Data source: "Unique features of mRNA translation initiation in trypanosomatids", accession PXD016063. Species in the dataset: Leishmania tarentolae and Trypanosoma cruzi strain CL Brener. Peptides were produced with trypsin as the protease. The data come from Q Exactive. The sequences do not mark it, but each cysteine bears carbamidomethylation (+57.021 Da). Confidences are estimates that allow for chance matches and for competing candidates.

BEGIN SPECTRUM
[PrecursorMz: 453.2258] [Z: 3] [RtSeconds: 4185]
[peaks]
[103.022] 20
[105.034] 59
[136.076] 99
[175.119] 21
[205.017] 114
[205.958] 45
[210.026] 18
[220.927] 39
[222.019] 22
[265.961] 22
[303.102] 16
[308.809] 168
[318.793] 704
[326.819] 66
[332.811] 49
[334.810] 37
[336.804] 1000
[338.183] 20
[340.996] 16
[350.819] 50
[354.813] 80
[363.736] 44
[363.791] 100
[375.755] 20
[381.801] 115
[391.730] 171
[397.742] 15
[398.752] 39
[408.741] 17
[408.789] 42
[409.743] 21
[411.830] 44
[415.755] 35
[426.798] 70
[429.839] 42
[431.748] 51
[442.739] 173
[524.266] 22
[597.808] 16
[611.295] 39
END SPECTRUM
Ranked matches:
#1 YLRGEQSWYR: 0.90
Modified residues: none | Chemical formula: C62H88N18O17 | Calculated mass: 1356.6575 Da | Precursor mass error: -1.4 ppm | Share of listed intensity explained: 6% | Bonds covered: 5 of 9 | Neutral mass: 1356.656 Da | Order taken from the database: L2-Q6
Identified fragments: y1+ (175.119), y2+ (338.183), y3+ (524.266), y4+ (611.295), y9++ (597.808), Y immonium (136.076)